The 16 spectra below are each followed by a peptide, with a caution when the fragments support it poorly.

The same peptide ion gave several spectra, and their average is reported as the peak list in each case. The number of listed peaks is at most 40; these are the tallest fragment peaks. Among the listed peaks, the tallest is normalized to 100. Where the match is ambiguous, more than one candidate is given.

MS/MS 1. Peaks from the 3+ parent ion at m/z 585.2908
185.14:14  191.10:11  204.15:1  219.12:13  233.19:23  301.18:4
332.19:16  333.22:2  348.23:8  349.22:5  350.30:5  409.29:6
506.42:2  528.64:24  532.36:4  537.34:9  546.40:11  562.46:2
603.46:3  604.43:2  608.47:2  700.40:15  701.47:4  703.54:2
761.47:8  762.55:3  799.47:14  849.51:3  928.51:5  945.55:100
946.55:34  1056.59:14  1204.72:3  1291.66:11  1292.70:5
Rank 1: TTFISMQPSSQHYVK (very high, 99%)
Elemental formula: C78H120N20O24S
Fragment ions: b2-H2O 185.14 | b3-H2O 332.19 | b3 350.30 | y3 409.29 | y9-H2O²⁺ or y9-NH3²⁺ 528.64 | y9²⁺ 537.34 | y4 546.40 | y6 761.47 | y6 13C 762.55 | y8-NH3 928.51 | y8 945.55 | y8 13C 946.55 | y9-NH3 1056.59 | y10 1204.72 | y11 1291.66 | y11 13C 1292.70

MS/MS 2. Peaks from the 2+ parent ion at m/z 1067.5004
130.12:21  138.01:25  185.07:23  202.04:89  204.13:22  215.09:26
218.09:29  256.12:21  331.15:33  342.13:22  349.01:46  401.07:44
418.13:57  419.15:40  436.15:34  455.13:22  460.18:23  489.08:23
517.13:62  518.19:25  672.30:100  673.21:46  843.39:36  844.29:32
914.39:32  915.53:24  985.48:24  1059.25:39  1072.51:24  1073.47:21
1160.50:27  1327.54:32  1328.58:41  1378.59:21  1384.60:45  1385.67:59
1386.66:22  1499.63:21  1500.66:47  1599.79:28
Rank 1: SNFSVVDGPASSAAGN[Deamidated]PDEIAK (very high, 99%)
Elemental formula: C90H140N24O36
Fragment ions: y1-NH3 130.12 | b2-NH3 185.07 | b2 202.04 | y2 218.09 | y3 331.15 | b3 349.01 | b4-H2O 418.13 | b4 436.15 | y4 460.18 | b5-H2O 517.13 | y6 672.30 | y6 13C 673.21 | y11 1073.47 | y12 1160.50 | y14 1328.58 | y15 1385.67 | y15 13C 1386.66 | y16 1500.66 | y17 1599.79

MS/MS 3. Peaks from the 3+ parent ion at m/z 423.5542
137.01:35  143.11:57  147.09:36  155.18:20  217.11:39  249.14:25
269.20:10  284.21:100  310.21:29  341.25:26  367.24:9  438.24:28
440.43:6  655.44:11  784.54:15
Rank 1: TDGLVLDVGDHK (high, 90%)
Elemental formula: C54H89N15O20
Fragment ions: y1 147.09 | b2 217.11 | y2 284.21 | y4-H2O 438.24

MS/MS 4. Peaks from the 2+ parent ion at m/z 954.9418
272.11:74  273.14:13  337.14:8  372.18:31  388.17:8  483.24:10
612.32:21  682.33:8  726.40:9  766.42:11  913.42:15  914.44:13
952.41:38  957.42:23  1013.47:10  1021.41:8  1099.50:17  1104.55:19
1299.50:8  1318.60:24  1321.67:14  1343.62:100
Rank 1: SPDEHPFFPEDLPEPR (high, 90%)
Elemental formula: C87H121N21O28; Protein's organism: Zea mays
Fragment ions: y2 or a3 272.11 | y6 726.40 | y8 952.41 | b8 957.42 | y9 1099.50 | y11 1343.62

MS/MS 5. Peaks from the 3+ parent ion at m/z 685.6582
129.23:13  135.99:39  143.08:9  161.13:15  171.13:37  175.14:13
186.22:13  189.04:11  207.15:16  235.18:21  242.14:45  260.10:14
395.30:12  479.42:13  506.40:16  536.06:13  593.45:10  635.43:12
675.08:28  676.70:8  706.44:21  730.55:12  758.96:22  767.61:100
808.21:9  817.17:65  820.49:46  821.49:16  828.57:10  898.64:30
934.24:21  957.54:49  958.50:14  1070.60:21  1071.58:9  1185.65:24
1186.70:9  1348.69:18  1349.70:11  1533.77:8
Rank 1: TSAYVGQYDLHNAEMTVR (very high, 99%)
Elemental formula: C88H135N25O30S
Fragment ions: Imm-Y 135.99 | a2 161.13 | b2-H2O 171.13 | y1 175.14 | b2 189.04 | b3-H2O 242.14 | b3 260.10 | a4 395.30 | y8²⁺ 479.42 | y4 506.40 | y9²⁺ 536.06 | y10²⁺ 593.45 | y5 635.43 | y11²⁺ 675.08 | y6 706.44 | y13²⁺ 767.61 | y14²⁺ 817.17 | y7 820.49 | y7 13C 821.49 | y15²⁺ 898.64 | y16²⁺ 934.24 | y8 957.54 | y8 13C 958.50 | y9 1070.60 | y9 13C 1071.58 | y10 1185.65 | y10 13C 1186.70 | y11 1348.69 | y13 1533.77

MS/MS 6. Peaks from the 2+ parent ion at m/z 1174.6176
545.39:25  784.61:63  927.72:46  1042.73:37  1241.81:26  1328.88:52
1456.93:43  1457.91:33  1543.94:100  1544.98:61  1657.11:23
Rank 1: SYVPNMISGASQADIGVLVISAR (high, 90%)
Elemental formula: C102H170N28O33S
Fragment ions: y5 545.39 | y9 927.72 | y10 1042.73 | y12 1241.81 | y13 1328.88 | y15 1456.93 | y15 13C 1457.91 | y16 1543.94 | y16 13C 1544.98 | y17 1657.11

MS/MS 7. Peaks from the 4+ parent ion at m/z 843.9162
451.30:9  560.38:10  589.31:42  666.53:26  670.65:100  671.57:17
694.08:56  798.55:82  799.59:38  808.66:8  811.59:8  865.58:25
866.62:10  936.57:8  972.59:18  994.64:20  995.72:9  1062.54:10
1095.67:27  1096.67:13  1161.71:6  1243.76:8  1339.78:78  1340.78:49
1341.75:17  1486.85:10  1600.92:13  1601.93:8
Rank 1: SSPPQQHPIPEC[Carbamidomethyl]SDLVNFPFTEAQHLQLR (high, 90%)
Elemental formula: C149H226N42O46S
Fragment ions: y5 666.53 | y11²⁺ 670.65 | y7 865.58 | y7 13C 866.62 | b9 972.59 | y8 994.64 | y8 13C 995.72 | y9 1095.67 | y9 13C 1096.67 | y11 1339.78 | y11 13C 1340.78 | y12 1486.85 | y13 1600.92 | y13 13C 1601.93

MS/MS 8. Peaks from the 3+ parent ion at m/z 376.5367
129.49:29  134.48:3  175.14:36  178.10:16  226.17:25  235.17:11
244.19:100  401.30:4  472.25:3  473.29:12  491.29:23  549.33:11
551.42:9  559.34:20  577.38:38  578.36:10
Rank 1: RFADSLGHPK (high, 90%)
Elemental formula: C50H78N16O14; Protein's organism: Zea mays
Fragment ions: y2-H2O 226.17 | y2 244.19 | b4-H2O 472.25 | b4-NH3 473.29 | b9²⁺ 491.29 | y5 551.42 | b5-H2O 559.34 | b5 577.38 | b5 13C 578.36

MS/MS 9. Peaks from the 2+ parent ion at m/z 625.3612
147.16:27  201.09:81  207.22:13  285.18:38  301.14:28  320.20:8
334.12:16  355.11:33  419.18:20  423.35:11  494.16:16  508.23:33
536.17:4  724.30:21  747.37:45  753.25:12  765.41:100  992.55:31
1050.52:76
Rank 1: SIGNLLYAVATK (high, 90%)
Elemental formula: C57H96N14O17
Fragment ions: y1 147.16 | b2 201.09 | y3-H2O 301.14 | b4-NH3 355.11 | y7 765.41 | y9 992.55

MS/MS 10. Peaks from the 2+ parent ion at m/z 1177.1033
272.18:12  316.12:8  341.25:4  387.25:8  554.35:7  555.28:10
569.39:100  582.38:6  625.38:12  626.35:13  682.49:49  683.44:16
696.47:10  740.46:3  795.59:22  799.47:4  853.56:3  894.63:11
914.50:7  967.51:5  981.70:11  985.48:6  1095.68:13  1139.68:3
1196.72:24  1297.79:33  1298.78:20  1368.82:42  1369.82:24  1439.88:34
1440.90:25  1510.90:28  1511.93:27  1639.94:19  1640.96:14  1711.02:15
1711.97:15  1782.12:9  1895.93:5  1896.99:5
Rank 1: SVAEANAAEAAATTNSVLLPRPAE (very high, 99%)
Elemental formula: C99H165N29O37
Fragment ions: y3 316.12 | b4 387.25 | b6-H2O 554.35 | b6-NH3 555.28 | y5 569.39 | b7-H2O 625.38 | b7-NH3 626.35 | y6 682.49 | y6 13C 683.44 | b8-H2O 696.47 | y7 795.59 | y8 894.63 | b10 914.50 | b11-H2O 967.51 | y9 981.70 | b11 985.48 | y10 1095.68 | b13-H2O 1139.68 | y11 1196.72 | y12 1297.79 | y12 13C 1298.78 | y13 1368.82 | y13 13C 1369.82 | y14 1439.88 | y14 13C 1440.90 | y15 1510.90 | y15 13C 1511.93 | y16 1639.94 | y16 13C 1640.96 | y17 1711.02 | y17 13C 1711.97 | y18 1782.12 | y19 1895.93 | y19 13C 1896.99

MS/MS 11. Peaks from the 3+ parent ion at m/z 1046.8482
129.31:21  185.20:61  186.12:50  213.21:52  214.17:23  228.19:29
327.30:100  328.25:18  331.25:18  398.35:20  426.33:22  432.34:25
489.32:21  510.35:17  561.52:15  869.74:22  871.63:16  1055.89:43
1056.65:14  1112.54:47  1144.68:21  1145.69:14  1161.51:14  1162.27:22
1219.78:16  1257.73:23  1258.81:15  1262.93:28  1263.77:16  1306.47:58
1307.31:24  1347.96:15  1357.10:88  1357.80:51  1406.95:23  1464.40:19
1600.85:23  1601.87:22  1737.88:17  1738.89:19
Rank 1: VLNVTSSDVIGALMHGN[Deamidated]GDLGSEFYETLAK (very high, 99%)
Elemental formula: C137H216N34O48S
Fragment ions: a2 185.20 | b2 213.21 | b3 327.30 | y3 331.25 | a4 398.35 | b4 426.33 | y4 432.34 | b5-NH3 510.35 | y5 561.52 | y16²⁺ 869.74 | y7 871.63 | y20²⁺ 1055.89 | y21²⁺ 1112.54 | y10 1144.68 | y10 13C 1145.69 | y22²⁺ 1162.27 | y23²⁺ 1219.78 | y11 1257.73 | y11 13C 1258.81 | y25²⁺ 1306.47 | y26²⁺ 1357.10 | y27²⁺ 1406.95

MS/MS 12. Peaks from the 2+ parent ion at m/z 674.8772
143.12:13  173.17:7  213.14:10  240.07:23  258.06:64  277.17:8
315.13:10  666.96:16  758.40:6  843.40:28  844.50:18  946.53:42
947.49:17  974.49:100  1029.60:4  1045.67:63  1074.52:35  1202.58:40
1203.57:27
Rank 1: RIEFLDSLVEK (low, 60%) / none of these (low, 40%)
Fragment ions: y2-H2O 258.06 | b7-H2O 843.40 | b8 974.49 | b10 1202.58 | b10 13C 1203.57

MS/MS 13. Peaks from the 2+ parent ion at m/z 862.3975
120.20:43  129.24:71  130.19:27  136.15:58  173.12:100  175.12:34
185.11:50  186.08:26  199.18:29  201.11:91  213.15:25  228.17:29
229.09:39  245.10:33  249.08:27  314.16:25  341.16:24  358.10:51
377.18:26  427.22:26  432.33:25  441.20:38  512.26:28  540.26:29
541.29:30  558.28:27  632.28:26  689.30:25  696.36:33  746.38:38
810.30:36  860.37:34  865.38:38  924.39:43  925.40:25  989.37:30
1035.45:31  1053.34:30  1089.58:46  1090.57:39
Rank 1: SILDELENGGPSAM[Oxidation]M[Oxidation]K (very high, 99%)
Elemental formula: C70H118N18O28S2
Fragment ions: a2 173.12 | b2 201.11 | b3 314.16 | y3 441.20 | y4 512.26 | b5-H2O 540.26 | b5 558.28 | y6 696.36 | y8 810.30 | y9 924.39 | y9 13C 925.40 | y10 1053.34

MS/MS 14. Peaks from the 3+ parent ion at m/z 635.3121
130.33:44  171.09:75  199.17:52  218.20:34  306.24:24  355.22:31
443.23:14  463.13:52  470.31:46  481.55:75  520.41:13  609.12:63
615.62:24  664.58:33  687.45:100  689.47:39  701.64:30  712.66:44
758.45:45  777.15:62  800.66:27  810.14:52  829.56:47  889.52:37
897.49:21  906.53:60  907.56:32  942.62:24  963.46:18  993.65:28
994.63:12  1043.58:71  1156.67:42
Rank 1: TPSESFVLHQLSC[Carbamidomethyl]VGDK (high, 90%)
Elemental formula: C82H130N22O28S
Fragment ions: a2 171.09 | b2 199.17 | y12²⁺ 701.64 | y14²⁺ 810.14 | y8 906.53 | y8 13C 907.56 | y9 1043.58 | y10 1156.67

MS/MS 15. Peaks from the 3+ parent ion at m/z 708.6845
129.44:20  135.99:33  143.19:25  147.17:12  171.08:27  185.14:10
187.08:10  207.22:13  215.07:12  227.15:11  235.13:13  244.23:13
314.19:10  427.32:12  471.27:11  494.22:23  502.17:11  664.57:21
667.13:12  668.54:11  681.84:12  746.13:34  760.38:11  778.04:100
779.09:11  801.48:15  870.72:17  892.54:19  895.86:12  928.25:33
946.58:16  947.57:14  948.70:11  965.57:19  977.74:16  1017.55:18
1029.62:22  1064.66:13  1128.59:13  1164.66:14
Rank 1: VAVDGQPESIVHDIENM[Oxidation]VR (very high, 99%)
Elemental formula: C89H146N26O32S
Fragment ions: b3²⁺ 135.99 | a2 143.19 | b2 171.08 | y5 664.57 | y6-NH3 760.38 | y13²⁺ 778.04 | y15²⁺ 870.72 | y7 892.54 | y16²⁺ 928.25 | y17²⁺ 977.74 | y8 1029.62 | y9 1128.59

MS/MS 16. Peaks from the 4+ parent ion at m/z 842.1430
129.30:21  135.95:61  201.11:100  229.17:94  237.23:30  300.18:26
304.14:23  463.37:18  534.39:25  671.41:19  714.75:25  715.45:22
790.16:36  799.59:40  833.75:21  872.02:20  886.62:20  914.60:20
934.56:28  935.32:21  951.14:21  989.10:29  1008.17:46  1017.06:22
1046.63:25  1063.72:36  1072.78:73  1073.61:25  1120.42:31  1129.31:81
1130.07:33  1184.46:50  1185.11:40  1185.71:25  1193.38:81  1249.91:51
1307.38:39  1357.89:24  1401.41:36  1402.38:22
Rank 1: VEATYSTDIQLEN[Deamidated]EEVDKKEEDQHANTTK (moderate, 65%) / VEATYSTDIQ[Deamidated]LENEEVDKKEEDQHANTTK (very low, 30%)
Fragment ions for the leading candidate: y1-H2O 129.30 | Imm-Y 135.95 | a2 201.11 | b2 229.17 | b3 300.18 | y4 463.37 | y5 534.39 | y6 671.41 | y7 799.59 | y21³⁺ 833.75 | y15²⁺ 886.62 | y8 914.60 | y16²⁺ 951.14 | y26-H2O³⁺ 1017.06 | y27³⁺ 1046.63 | y18²⁺ 1072.78 | y19²⁺ 1129.31 | y20²⁺ 1193.38 | y21²⁺ 1249.91 | y22²⁺ 1307.38 | y24²⁺ 1401.41

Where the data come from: Sampled organism(s): Zea mays. The fragmentation method was HCD. Fragments were measured at unit resolution, so match them within 0.5 m/z.